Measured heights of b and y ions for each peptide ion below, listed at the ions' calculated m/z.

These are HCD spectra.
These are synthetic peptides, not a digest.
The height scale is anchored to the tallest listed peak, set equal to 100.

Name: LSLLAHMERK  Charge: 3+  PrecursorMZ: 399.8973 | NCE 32
(147.113, 4) "y1"
(201.123, 87) "b2"
(303.214, 15) "y2"
(314.207, 32) "b3"
(350.682, 88) "y5++"
(386.200, 62) "y6++"
(432.257, 18) "y3"
(442.742, 60) "y7++"
(499.284, 28) "y8++"
(542.800, 60) "y9++"
(563.297, 73) "y4"
(700.356, 78) "y5"
(771.393, 100) "y6"
(884.477, 43) "y7"

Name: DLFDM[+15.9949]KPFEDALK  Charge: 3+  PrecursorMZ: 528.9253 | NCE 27
(147.113, 5) "y1"
(229.118, 17) "b2"
(260.197, 2) "y2"
(331.234, 4) "y3"
(376.187, 1) "b3"
(446.261, 1) "y4"
(474.263, 2) "y8++"
(547.781, 22) "y9++"
(575.304, 2) "y5"
(605.295, 32) "y10++"
(678.829, 100) "y11++"
(722.372, 2) "y6"
(735.371, 5) "y12++"
(819.425, 22) "y7"
(947.520, 3) "y8"

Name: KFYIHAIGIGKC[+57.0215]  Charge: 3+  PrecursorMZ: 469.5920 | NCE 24
(179.048, 48) "y1"
(239.128, 1) "y4++"
(276.171, 3) "b2"
(307.143, 5) "y2"
(324.181, 6) "y6++"
(345.192, 63) "b5++"
(359.699, 6) "y7++"
(364.165, 19) "y3"
(380.711, 66) "b6++"
(428.229, 11) "y8++"
(437.253, 32) "b7++"
(465.763, 15) "b8++"
(477.249, 9) "y4"
(484.771, 7) "y9++"
(522.305, 5) "b9++"
(534.270, 91) "y5"
(550.816, 6) "b10++"
(552.318, 12) "b4"
(566.303, 36) "y10++"
(614.864, 24) "b11++"
(639.837, 100) "y11++"
(647.354, 42) "y6"
(689.377, 15) "b5"
(718.392, 25) "y7"
(760.414, 14) "b6"
(855.451, 6) "y8"
(873.498, 2) "b7"
(930.520, 3) "b8"
(1043.604, 4) "b9"
(1100.625, 6) "b10"

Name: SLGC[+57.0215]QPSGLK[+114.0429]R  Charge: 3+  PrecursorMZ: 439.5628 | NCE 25
(175.119, 5) "y1"
(201.123, 25) "b2"
(258.145, 3) "b3"
(265.674, 1) "y3++"
(294.185, 1) "y4++"
(386.227, 22) "y6++"
(417.257, 8) "y2"
(418.175, 2) "b4"
(450.257, 7) "y7++"
(530.272, 7) "y8++"
(530.341, 4) "y3"
(546.234, 5) "b5"
(558.783, 43) "y9++"
(587.362, 26) "y4"
(615.325, 4) "y10++"
(674.394, 15) "y5"
(771.447, 100) "y6"
(899.506, 12) "y7"

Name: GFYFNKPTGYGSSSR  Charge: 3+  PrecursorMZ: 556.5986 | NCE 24
(205.097, 18) "b2"
(328.654, 3) "y6++"
(349.183, 2) "y3"
(368.160, 11) "b3"
(436.215, 5) "y4"
(456.215, 4) "y9++"
(493.237, 23) "y5"
(520.262, 9) "y10++"
(577.283, 31) "y11++"
(650.818, 70) "y12++"
(656.300, 3) "y6"
(713.321, 5) "y7"
(732.349, 100) "y13++"
(814.369, 3) "y8"
(911.422, 25) "y9"
(1012.489, 3) "b9"
(1039.517, 1) "y10"

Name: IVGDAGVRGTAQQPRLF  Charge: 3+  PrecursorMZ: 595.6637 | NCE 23
(213.160, 23) "b2"
(270.181, 1) "b3"
(385.208, 1) "b4"
(532.324, 2) "y4"
(665.373, 4) "y12++"
(700.891, 7) "y13++"
(758.405, 3) "y14++"
(786.916, 100) "y15++"
(836.450, 15) "y16++"

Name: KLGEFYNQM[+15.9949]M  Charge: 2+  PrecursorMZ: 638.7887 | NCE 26
(150.058, 21) "y1"
(242.186, 10) "b2"
(297.094, 76) "y2"
(299.208, 3) "b3"
(425.152, 18) "y3"
(426.716, 19) "b7++"
(428.250, 28) "b4"
(490.745, 58) "b8++"
(539.195, 22) "y4"
(564.263, 87) "b9++"
(575.319, 34) "b5"
(702.259, 13) "y5"
(738.382, 51) "b6"
(849.327, 11) "y6"
(852.425, 48) "b7"
(980.484, 100) "b8"
(1035.391, 5) "y8"
(1127.519, 21) "b9"

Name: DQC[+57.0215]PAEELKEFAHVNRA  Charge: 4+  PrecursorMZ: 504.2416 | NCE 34
(244.093, 44) "b2"
(246.156, 2) "y2"
(298.667, 21) "y5++"
(334.185, 10) "y6++"
(360.199, 16) "y3"
(395.556, 7) "y10+++"
(404.123, 7) "b3"
(407.720, 9) "y7++"
(438.570, 3) "y11+++"
(459.267, 23) "y4"
(472.241, 9) "y8++"
(481.584, 6) "y12+++"
(505.263, 28) "y13+++"
(536.288, 27) "y9++"
(537.614, 100) "y14+++"
(590.958, 28) "y15+++"
(592.830, 14) "y10++"
(596.326, 18) "y5"
(657.352, 10) "y11++"
(667.363, 10) "y6"
(721.873, 17) "y12++"
(757.392, 24) "y13++"
(805.918, 6) "y14++"
(814.432, 7) "y7"
(943.474, 10) "y8"
(1071.569, 3) "y9"

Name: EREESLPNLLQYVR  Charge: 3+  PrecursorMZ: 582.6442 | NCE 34
(175.119, 23) "y1"
(274.187, 9) "y2"
(286.151, 3) "b2"
(372.680, 1) "b6++"
(415.194, 2) "b3"
(421.206, 3) "b7++"
(437.251, 35) "y3"
(478.228, 3) "b8++"
(501.790, 14) "y8++"
(534.770, 8) "b9++"
(544.236, 11) "b4"
(565.309, 100) "y4"
(631.268, 46) "b5"
(678.393, 83) "y5"
(744.352, 100) "b6"
(791.477, 34) "y6"
(905.520, 33) "y7"
(955.448, 68) "b8"
(1002.573, 27) "y8"
(1068.532, 16) "b9"
(1181.616, 3) "b10"

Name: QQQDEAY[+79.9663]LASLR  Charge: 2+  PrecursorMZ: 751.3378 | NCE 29
(175.119, 31) "y1"
(257.124, 45) "b2"
(288.203, 17) "y2"
(375.235, 55) "y3"
(385.183, 10) "b3"
(437.215, 3) "y7++"
(446.272, 55) "y4"
(500.210, 4) "b4"
(559.356, 68) "y5"
(623.279, 4) "y10++"
(802.386, 77) "y6"
(873.423, 100) "y7"
(1002.466, 29) "y8"
(1117.493, 92) "y9"
(1245.551, 7) "y10"

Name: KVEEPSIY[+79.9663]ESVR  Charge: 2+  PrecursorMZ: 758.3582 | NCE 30
(175.119, 9) "y1"
(228.171, 12) "b2"
(274.187, 2) "y2"
(357.213, 16) "b3"
(361.219, 7) "y3"
(486.256, 33) "b4"
(490.262, 3) "y4"
(515.734, 26) "y8++"
(580.255, 1) "y9++"
(583.309, 2) "b5"
(644.776, 1) "y10++"
(694.311, 2) "y11++"
(733.292, 12) "y5"
(783.425, 3) "b7"
(846.376, 4) "y6"
(933.408, 10) "y7"
(1030.460, 100) "y8"
(1155.497, 2) "b9"
(1159.503, 10) "y9"
(1288.546, 20) "y10"
(1341.597, 1) "b11"
(1387.614, 13) "y11"

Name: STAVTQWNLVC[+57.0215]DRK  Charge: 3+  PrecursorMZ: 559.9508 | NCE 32
(147.113, 5) "y1"
(152.111, 1) "y2++"
(189.087, 50) "b2"
(260.124, 24) "b3"
(289.639, 3) "y4++"
(303.214, 32) "y2"
(339.174, 5) "y5++"
(359.193, 6) "b4"
(395.716, 2) "y6++"
(418.241, 9) "y3"
(452.737, 6) "y7++"
(460.240, 9) "b5"
(545.777, 32) "y8++"
(578.271, 61) "y4"
(588.299, 1) "b6"
(609.806, 19) "y9++"
(660.330, 100) "y10++"
(677.340, 56) "y5"
(709.864, 39) "y11++"
(745.383, 58) "y12++"
(766.370, 2) "b13++"
(790.424, 33) "y6"
(795.906, 3) "y13++"
(904.467, 51) "y7"
(1090.546, 55) "y8"
(1218.605, 8) "y9"
(1319.652, 8) "y10"

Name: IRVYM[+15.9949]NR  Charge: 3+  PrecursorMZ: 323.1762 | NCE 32
(175.119, 77) "y1"
(270.192, 100) "b2"
(289.162, 52) "y2"
(300.134, 11) "y4++"
(369.261, 38) "b3"
(427.719, 11) "y6++"
(436.197, 20) "y3"
(532.324, 28) "b4"
(599.261, 4) "y4"
(698.329, 3) "y5"